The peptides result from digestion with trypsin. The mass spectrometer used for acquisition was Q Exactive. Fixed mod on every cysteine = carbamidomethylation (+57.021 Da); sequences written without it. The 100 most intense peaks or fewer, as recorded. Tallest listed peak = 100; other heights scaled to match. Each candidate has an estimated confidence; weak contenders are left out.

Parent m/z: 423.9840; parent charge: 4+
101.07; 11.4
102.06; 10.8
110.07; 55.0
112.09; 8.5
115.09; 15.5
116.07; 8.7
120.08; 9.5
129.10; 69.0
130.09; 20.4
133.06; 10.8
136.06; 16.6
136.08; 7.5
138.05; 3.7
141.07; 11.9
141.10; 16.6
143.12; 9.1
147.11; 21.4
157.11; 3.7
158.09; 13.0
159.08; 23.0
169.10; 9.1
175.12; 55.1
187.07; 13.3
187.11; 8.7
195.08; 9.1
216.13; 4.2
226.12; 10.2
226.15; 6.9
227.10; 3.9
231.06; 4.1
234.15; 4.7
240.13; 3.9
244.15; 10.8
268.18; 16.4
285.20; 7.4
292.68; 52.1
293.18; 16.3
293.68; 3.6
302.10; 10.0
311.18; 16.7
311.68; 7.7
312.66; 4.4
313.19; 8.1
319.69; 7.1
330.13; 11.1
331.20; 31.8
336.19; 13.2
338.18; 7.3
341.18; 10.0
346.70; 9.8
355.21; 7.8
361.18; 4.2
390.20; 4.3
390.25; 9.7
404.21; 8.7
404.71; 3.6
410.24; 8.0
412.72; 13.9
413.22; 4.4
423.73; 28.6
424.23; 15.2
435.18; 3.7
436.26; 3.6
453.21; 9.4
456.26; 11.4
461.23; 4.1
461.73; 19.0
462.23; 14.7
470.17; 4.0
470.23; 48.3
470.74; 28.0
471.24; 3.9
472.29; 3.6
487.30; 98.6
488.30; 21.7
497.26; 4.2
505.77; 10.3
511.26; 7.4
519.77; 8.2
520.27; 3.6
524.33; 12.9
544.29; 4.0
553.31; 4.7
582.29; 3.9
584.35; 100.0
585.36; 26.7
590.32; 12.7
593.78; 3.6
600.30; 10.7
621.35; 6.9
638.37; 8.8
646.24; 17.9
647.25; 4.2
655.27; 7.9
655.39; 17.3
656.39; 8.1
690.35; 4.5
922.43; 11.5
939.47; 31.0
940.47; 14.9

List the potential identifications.
KRPAANADDVAPPSKR
Confidence: near certain, 99%

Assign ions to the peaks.
175.12 y1+ +R, 390.25 y3+ +SK, 487.30 y4+ +P, 244.15 y4++, 584.35 y5+ +P, 292.68 y5++, 655.39 y6+ +A, 285.20 b2+ +KR, 524.33 b5+ +PAA, 638.37 b6+ +N, 319.69 b6++, 355.21 b7++ +A, 412.72 b8++ +D, 939.47 b9+ +D, 470.23 b9++, 519.77 b10++ +V, 157.11 y1-H2O+, 158.09 y1-NH3+, 268.18 b2-NH3+, 436.26 b4-NH3+, 621.35 b6-NH3+, 311.18 b6-NH3++, 346.70 b7-NH3++, 404.21 b8-NH3++, 922.43 b9-NH3+, 461.23 b9-H2O++, 461.73 b9-NH3++, 511.26 b10-NH3++, 141.10 internal PA-CO, 159.08 internal AD-CO, 169.10 internal PA, 187.07 internal AD, 216.13 internal SK, 231.06 internal DD, 240.13 internal PAA, 302.10 internal ADD, 313.19 internal PSK, 330.13 internal DDV, 410.24 internal PPSK, 112.09 immonium R-NH3, 293.18 y5++ isotope, 293.68 y5++ 2nd isotope, 311.68 b6-NH3++ isotope, 404.71 b8-NH3++ isotope, 413.22 b8++ isotope, 462.23 b9-NH3++ isotope, 470.74 b9++ isotope, 471.24 b9++ 2nd isotope, 488.30 y4+ isotope, 585.36 y5+ isotope, 656.39 y6+ isotope, 940.47 b9+ isotope

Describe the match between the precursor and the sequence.
Theoretical m/z = 423.9840, thus error = +0.1 ppm.

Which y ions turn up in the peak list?
y1, y3, y4, y5 and y6.

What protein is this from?
E3 ubiquitin-protein ligase bre1 (upl-1, Q7S304), residues 22 to 37.

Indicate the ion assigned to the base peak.
For m/z 584.35, the assignment is y5+: the last 5 residues (PPSKR), charge 1+.